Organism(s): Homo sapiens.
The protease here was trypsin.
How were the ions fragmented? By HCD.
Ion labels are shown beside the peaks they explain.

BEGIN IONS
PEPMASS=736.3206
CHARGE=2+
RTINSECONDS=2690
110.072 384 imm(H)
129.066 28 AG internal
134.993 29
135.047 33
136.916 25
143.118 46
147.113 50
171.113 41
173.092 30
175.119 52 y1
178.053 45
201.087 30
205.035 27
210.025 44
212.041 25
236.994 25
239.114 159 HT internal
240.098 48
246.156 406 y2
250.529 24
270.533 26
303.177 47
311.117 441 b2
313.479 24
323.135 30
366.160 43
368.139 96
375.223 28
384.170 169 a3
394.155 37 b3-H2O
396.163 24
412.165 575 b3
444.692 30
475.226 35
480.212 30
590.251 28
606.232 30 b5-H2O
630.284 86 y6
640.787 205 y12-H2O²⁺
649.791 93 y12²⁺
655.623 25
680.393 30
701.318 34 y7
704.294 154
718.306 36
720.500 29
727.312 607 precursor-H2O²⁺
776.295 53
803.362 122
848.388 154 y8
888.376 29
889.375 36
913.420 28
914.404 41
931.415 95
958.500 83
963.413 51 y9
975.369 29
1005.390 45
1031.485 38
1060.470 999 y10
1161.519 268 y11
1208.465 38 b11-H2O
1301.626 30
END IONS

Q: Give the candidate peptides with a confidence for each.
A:
1. [+42.0106]-MHTPDFAGPDDAR, confident

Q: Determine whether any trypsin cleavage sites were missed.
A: Zero missed sites.

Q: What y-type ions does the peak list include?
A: y1, y2, y6, y7, y8, y9, y10, y11 and y12.